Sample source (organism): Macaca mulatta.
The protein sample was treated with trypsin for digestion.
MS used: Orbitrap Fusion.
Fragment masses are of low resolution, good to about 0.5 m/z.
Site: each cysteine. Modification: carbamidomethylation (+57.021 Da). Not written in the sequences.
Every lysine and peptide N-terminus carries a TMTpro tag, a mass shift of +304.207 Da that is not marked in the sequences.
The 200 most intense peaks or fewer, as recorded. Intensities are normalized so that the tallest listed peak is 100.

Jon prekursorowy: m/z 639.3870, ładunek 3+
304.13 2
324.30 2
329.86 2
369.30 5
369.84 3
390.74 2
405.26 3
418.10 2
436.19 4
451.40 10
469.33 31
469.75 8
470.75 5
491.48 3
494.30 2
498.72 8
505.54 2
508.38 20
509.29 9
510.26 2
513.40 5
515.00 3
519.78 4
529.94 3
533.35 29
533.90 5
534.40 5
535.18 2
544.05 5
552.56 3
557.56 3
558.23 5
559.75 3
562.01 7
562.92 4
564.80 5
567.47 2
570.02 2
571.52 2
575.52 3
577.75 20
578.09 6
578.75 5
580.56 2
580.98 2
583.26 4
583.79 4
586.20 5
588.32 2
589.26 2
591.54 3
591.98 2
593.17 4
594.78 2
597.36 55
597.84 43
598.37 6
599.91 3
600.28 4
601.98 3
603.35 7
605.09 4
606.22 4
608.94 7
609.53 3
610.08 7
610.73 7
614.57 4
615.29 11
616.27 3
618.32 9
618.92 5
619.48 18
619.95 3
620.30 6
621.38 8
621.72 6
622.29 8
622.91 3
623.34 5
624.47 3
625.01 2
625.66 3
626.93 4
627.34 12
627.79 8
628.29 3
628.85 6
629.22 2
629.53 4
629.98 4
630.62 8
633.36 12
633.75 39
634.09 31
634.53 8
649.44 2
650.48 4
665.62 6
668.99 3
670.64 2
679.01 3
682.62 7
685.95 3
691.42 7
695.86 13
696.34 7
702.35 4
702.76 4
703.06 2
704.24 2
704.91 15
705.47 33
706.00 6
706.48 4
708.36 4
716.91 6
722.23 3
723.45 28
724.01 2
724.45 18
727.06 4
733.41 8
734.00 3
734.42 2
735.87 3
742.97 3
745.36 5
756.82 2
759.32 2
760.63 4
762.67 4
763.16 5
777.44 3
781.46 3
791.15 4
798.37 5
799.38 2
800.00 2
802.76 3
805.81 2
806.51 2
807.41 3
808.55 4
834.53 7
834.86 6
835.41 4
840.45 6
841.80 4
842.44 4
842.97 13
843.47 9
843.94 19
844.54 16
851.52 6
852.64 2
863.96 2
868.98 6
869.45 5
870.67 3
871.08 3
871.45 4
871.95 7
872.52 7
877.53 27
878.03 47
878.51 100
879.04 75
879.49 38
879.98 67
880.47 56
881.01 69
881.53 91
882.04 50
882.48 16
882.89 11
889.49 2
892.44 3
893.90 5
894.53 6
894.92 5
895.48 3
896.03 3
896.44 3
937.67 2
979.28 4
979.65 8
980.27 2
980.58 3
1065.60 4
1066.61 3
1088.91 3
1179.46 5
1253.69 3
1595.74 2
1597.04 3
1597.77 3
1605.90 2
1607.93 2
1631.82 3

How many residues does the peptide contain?
Its length is 10 residues.

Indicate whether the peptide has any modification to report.
No modifications to list.

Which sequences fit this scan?
KAEGAQSQGK
P(correct): 0.98

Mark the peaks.
y1 = 451.40, b3(2+) = 469.33, y2 = 508.38, y2 M+1 = 509.29, b5(2+) = 533.35, b6(2+) = 597.36, y3-18 = 618.32, y3-17 = 619.48, p-18(3+) = 633.75, b8-18(2+) = 695.86, b8(2+) = 704.91, y4 = 723.45, b2 = 808.55, y5 = 851.52, y5 M+1 = 852.64, b3 = 937.67, y7 = 979.65, b5 = 1065.60